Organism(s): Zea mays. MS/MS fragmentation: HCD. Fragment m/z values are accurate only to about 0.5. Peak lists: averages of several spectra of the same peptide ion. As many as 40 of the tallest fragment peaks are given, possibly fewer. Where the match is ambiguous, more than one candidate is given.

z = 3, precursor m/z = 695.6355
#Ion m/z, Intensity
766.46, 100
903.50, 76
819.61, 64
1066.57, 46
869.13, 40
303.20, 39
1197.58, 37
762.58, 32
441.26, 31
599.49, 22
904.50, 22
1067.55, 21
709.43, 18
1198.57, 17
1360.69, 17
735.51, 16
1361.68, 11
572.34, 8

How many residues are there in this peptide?
The peptide is 18 residues long.

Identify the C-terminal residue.
Arginine [R].

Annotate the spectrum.
y7 = 766.46 | y8 = 903.50 | y13^2+ = 819.61 | y9 = 1066.57 | y14^2+ = 869.13 | y10 = 1197.58 | y12^2+ = 762.58 | y10^2+ = 599.49 | y8 13C = 904.50 | y9 13C = 1067.55 | y6 = 709.43 | y10 13C = 1198.57 | y11 = 1360.69 | y11 13C = 1361.68

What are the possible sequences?
1) GGSFVNYYMYHGGTNFDR - very high

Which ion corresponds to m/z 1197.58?
m/z 1197.58 is y10: the last 10 residues (MYHGGTNFDR), charge 1+.